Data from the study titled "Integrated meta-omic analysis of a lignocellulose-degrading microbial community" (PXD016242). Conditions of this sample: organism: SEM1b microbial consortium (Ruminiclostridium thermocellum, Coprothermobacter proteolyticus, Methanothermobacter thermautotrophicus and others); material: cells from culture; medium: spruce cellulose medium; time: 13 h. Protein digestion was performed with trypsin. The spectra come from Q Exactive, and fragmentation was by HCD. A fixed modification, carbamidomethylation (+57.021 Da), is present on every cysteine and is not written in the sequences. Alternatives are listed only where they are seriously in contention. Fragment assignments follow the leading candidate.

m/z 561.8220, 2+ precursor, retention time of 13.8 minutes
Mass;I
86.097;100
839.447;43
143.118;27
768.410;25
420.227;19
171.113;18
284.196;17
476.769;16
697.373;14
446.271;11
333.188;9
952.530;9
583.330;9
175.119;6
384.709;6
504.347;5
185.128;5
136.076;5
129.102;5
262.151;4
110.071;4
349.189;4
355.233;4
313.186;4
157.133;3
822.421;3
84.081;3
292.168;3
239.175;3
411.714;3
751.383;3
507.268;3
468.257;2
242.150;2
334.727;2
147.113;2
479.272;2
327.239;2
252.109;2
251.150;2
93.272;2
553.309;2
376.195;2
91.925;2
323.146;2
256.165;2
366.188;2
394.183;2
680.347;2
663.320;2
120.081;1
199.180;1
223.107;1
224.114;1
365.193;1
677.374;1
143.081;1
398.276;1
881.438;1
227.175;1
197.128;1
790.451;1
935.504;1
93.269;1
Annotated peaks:
86.097: imm(L/I)
839.447: y8
143.118: a2
768.410: y7
420.227: y8^2+
171.113: b2
284.196: b3
476.769: y9^2+
697.373: y6
446.271: y4
333.188: y3
952.530: y9
583.330: y5
175.119: y1
384.709: y7^2+
185.128: internal IA
262.151: y2
110.071: imm(H)
349.189: y6^2+
355.233: b4
157.133: internal IA-28
822.421: y8-17
292.168: y5^2+
411.714: y8-17^2+
751.383: y7-17
468.257: y9-17^2+
327.239: a4
252.109: internal NH
251.150: internal HL
553.309: p-17^2+
376.195: y7-17^2+
323.146: internal ANH
256.165: internal IAA
394.183: internal AANH
680.347: y6-17
199.180: internal LI-28
224.114: internal NH-28
365.193: internal NHL
677.374: b7
143.081: internal AA
227.175: internal LI
790.451: b8
935.504: y9-17
Interpretation: GLIAANHLASR, very strong
Theoretical neutral mass: 1121.6305 Da; Precursor mass error: -1.0 ppm; Cleavages seen: 9 of 10; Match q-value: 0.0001; Protein match: Unsaturated glucuronyl hydrolase Ugl (ugl, L7VRN9); Protein's organism: Thermoclostridium stercorarium